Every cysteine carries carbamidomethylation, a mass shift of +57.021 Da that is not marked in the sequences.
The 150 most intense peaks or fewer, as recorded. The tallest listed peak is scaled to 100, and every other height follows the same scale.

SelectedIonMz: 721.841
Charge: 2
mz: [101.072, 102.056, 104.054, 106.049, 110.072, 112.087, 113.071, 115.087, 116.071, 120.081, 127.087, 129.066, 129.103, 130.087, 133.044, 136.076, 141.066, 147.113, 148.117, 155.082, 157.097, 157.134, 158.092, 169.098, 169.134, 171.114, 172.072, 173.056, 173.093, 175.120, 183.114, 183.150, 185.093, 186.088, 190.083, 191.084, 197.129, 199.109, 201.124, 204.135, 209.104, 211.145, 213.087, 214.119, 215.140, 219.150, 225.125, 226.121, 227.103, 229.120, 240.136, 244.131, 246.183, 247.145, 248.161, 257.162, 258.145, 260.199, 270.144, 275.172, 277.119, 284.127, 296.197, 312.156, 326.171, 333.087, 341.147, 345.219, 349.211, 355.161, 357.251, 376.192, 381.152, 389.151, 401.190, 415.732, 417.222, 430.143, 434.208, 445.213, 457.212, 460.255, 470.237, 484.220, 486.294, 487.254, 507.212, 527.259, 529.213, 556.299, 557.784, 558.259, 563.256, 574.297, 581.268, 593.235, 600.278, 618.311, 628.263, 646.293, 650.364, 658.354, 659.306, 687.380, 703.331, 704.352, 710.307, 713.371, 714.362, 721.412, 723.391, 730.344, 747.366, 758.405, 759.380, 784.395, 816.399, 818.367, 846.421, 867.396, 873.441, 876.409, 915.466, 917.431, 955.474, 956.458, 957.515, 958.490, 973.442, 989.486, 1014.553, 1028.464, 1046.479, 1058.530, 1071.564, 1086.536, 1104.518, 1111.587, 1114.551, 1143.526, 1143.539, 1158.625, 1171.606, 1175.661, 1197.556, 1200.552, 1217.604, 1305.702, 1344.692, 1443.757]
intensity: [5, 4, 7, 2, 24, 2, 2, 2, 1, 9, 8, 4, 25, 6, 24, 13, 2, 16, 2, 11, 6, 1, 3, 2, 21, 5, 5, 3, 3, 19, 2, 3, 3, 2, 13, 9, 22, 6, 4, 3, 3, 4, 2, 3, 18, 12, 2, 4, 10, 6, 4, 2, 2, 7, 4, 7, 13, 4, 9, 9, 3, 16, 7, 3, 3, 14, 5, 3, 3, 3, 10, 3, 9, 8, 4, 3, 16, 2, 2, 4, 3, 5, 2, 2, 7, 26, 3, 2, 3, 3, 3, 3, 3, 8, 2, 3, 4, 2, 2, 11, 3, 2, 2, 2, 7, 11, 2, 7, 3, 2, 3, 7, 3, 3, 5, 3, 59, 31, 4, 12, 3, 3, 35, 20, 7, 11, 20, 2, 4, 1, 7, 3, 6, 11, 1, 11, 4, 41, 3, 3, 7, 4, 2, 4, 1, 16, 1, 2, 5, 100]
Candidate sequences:
1. NGCPVVGINDGGGAR	firm
Modifications: only the fixed ones
Molecular formula: C57H95N21O21S
Calculated monoisotopic mass: 1441.6732 Da
Explained intensity: 19%
Bonds covered: 8 of 14
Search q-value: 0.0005
Protein's organism: Streptomyces rimosus
Fragment assignments: 175.120 y1, 417.222 y5, 646.293 y7, 759.380 y8, 816.399 y9, 915.466 y10, 1111.587 y12, 556.299 y12^2, 172.072 b2, 158.092 y1-17, 112.087 imm R-17, 133.044 imm C(cam)

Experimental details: Species of origin: Streptomyces rimosus subsp. rimosus. Recorded for this sample: material: cells. Enzyme used for proteolysis: trypsin. MS instrument: Q Exactive HF. Note that fragments of known charge are reported as if singly charged.